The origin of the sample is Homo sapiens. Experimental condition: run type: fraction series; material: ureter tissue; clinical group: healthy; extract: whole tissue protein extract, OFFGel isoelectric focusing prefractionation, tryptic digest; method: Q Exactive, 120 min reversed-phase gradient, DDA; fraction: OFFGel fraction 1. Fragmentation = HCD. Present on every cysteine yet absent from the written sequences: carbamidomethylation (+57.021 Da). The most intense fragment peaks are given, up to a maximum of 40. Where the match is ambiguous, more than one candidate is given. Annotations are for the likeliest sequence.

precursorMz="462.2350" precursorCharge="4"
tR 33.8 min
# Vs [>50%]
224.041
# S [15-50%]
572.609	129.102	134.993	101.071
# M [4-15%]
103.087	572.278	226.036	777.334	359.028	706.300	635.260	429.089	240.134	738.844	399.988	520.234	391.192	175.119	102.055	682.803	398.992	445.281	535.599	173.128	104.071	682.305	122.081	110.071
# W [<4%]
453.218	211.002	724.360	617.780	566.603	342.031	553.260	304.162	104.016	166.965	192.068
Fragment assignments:
175.119,y1
304.162,y2
391.192,y3
520.234,y4
635.260,y5
706.300,y6
777.334,y7
453.218,y8++
553.260,y10++
617.780,y11++
682.305,y12++
738.844,y13++
535.599,y14+++
101.071,imm(Q)
102.055,imm(E)
682.803,y12++ isotope
First choice: LQKLEEAEKAADESER (prob. 0.99)
PTMs: none | Chemical formula: C76H128N22O31 | Share of listed intensity explained: 28% | Stretches of unproven order: L1-Q2, A7-E8